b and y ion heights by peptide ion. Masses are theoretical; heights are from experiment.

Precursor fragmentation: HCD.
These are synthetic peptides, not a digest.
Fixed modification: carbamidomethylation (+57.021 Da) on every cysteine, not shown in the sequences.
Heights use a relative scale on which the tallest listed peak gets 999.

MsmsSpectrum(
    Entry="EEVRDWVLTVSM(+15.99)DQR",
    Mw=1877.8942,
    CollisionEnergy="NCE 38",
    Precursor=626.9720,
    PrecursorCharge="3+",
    peaks=[
    (175.12,160,"y_1"),
    (259.09,40,"b_2"),
    (303.18,999,"y_2"),
    (326.64,20,"y_5 2+"),
    (418.20,110,"y_3"),
    (514.26,50,"b_4"),
    (565.24,90,"y_4"),
    (629.29,340,"b_5"),
    (652.27,500,"y_5"),
    (751.34,180,"y_6"),
    (815.37,480,"b_6"),
    (852.39,210,"y_7"),
    (914.44,519,"b_7"),
    (965.47,50,"y_8"),
    (1027.52,120,"b_8"),
    (1128.57,40,"b_9")
]
)

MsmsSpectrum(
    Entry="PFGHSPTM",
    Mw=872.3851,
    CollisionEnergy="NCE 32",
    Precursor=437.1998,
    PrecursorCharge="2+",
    peaks=[
    (150.06,849,"y_1"),
    (220.11,80,"b_4 2+"),
    (245.13,130,"b_2"),
    (251.11,509,"y_2"),
    (263.62,240,"b_5 2+"),
    (302.15,100,"b_3"),
    (312.15,180,"b_6 2+"),
    (348.16,569,"y_3"),
    (362.67,200,"b_7 2+"),
    (435.19,250,"y_4"),
    (439.21,310,"b_4"),
    (526.24,999,"b_5"),
    (572.25,50,"y_5"),
    (623.29,120,"b_6"),
    (629.27,110,"y_6"),
    (724.34,110,"b_7"),
    (776.34,210,"y_7")
]
)

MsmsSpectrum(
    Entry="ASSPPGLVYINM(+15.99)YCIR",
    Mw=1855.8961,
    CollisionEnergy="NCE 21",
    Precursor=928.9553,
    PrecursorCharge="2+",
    peaks=[
    (175.12,20,"y_1"),
    (448.23,10,"y_3"),
    (610.32,70,"b_7"),
    (611.30,20,"y_4"),
    (709.39,110,"b_8"),
    (757.88,30,"y_12 2+"),
    (758.33,20,"y_5"),
    (806.40,999,"y_13 2+"),
    (849.92,240,"y_14 2+"),
    (872.38,80,"y_6"),
    (985.46,60,"y_7"),
    (1148.52,170,"y_8"),
    (1247.59,150,"y_9"),
    (1360.68,20,"y_10"),
    (1409.68,10,"b_13"),
    (1417.70,20,"y_11"),
    (1514.75,90,"y_12"),
    (1682.79,20,"b_15")
]
)

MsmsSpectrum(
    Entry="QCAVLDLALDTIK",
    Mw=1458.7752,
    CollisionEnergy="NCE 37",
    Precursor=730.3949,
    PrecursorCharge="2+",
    peaks=[
    (147.11,774,"y_1"),
    (260.20,419,"y_2"),
    (289.10,774,"b_2"),
    (360.13,806,"b_3"),
    (361.24,935,"y_3"),
    (459.20,97,"b_4"),
    (476.27,902,"y_4"),
    (589.36,644,"y_5"),
    (660.39,677,"y_6"),
    (687.31,64,"b_6"),
    (773.48,644,"y_7"),
    (888.50,870,"y_8"),
    (1001.59,999,"y_9"),
    (1100.66,290,"y_10"),
    (1171.69,290,"y_11"),
    (1331.72,32,"y_12")
]
)

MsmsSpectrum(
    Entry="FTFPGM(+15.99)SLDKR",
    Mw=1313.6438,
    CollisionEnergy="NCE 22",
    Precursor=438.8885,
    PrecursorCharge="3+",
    peaks=[
    (152.11,10,"y_2 2+"),
    (175.12,30,"y_1"),
    (249.12,270,"b_2"),
    (303.21,160,"y_2"),
    (411.71,50,"y_7 2+"),
    (460.24,999,"y_8 2+"),
    (531.32,10,"y_4"),
    (533.77,889,"y_9 2+"),
    (584.29,220,"y_10 2+"),
    (822.41,10,"y_7"),
    (919.47,20,"y_8")
]
)

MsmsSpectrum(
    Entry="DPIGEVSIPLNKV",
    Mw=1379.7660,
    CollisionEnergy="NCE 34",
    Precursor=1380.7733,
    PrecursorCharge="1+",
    peaks=[
    (213.09,30,"b_2"),
    (246.18,30,"y_2"),
    (326.17,100,"b_3"),
    (360.22,110,"y_3"),
    (383.19,70,"b_4"),
    (473.31,10,"y_4"),
    (512.24,270,"b_5"),
    (570.36,999,"y_5"),
    (611.30,220,"b_6"),
    (683.45,80,"y_6"),
    (698.34,220,"b_7"),
    (770.48,60,"y_7"),
    (811.42,120,"b_8"),
    (869.55,40,"y_8"),
    (1055.61,20,"y_10"),
    (1265.75,100,"y_12")
]
)

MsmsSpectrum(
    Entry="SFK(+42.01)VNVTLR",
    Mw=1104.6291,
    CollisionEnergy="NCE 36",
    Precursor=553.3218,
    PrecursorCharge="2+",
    peaks=[
    (175.12,200,"y_1"),
    (235.11,90,"b_2"),
    (288.20,70,"y_2"),
    (389.25,150,"y_3"),
    (405.21,440,"b_3"),
    (436.27,30,"y_7 2+"),
    (488.32,130,"y_4"),
    (504.28,10,"b_4"),
    (602.36,879,"y_5"),
    (701.43,999,"y_6"),
    (871.54,679,"y_7")
]
)

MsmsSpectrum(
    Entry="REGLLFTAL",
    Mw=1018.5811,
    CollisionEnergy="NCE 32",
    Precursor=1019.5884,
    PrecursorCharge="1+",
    peaks=[
    (286.15,953,"b_2"),
    (304.19,154,"y_3"),
    (343.17,138,"b_3"),
    (456.26,230,"b_4"),
    (569.34,615,"b_5"),
    (716.41,369,"b_6"),
    (817.46,661,"b_7"),
    (888.49,999,"b_8")
]
)

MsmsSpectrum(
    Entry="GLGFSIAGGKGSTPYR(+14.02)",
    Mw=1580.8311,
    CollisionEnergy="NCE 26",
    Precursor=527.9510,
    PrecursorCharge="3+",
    peaks=[
    (171.11,100,"b_2"),
    (228.13,50,"b_3"),
    (449.25,20,"y_3"),
    (468.75,40,"y_9 2+"),
    (504.27,110,"y_10 2+"),
    (560.81,70,"y_11 2+"),
    (604.33,270,"y_12 2+"),
    (677.86,130,"y_13 2+"),
    (694.35,50,"y_6"),
    (697.36,30,"b_15 2+"),
    (706.37,999,"y_14 2+"),
    (936.49,30,"y_9"),
    (1007.53,20,"y_10")
]
)

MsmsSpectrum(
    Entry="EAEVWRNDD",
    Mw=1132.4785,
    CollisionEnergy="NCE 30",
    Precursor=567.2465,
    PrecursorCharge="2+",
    peaks=[
    (134.04,30,"y_1"),
    (201.09,240,"b_2"),
    (249.07,50,"y_2"),
    (330.13,190,"b_3"),
    (402.69,60,"y_6 2+"),
    (519.22,350,"y_4"),
    (705.30,999,"y_5"),
    (804.36,320,"y_6"),
    (933.41,230,"y_7")
]
)

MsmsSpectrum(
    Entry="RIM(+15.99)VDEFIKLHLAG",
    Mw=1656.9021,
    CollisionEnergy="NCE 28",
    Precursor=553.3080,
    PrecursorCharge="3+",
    peaks=[
    (147.08,91,"y_2"),
    (260.16,45,"y_3"),
    (316.17,23,"b_5 2+"),
    (380.69,23,"b_6 2+"),
    (397.22,23,"y_4"),
    (417.23,45,"b_3"),
    (449.78,68,"y_8 2+"),
    (514.30,45,"y_9 2+"),
    (516.30,23,"b_4"),
    (631.32,114,"b_5"),
    (638.40,91,"y_6"),
    (699.88,999,"b_11 2+"),
    (751.48,68,"y_7"),
    (756.42,159,"b_12 2+"),
    (760.37,159,"b_6"),
    (898.55,45,"y_8"),
    (907.43,114,"b_7"),
    (1020.52,45,"b_8")
]
)

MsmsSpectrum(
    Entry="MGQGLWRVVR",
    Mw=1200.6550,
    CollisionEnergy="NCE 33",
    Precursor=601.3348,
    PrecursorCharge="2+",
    peaks=[
    (175.12,999,"y_1"),
    (189.07,90,"b_2"),
    (274.19,110,"y_2"),
    (317.13,110,"b_3"),
    (373.26,100,"y_3"),
    (374.15,70,"b_4"),
    (414.76,40,"y_6 2+"),
    (415.21,20,"b_7 2+"),
    (443.27,50,"y_7 2+"),
    (464.74,40,"b_8 2+"),
    (487.23,40,"b_5"),
    (507.30,90,"y_8 2+"),
    (514.28,20,"b_9 2+"),
    (529.36,30,"y_4"),
    (535.81,110,"y_9 2+"),
    (715.44,50,"y_5"),
    (829.41,100,"b_7"),
    (885.54,30,"y_7"),
    (928.48,110,"b_8"),
    (1027.55,380,"b_9")
]
)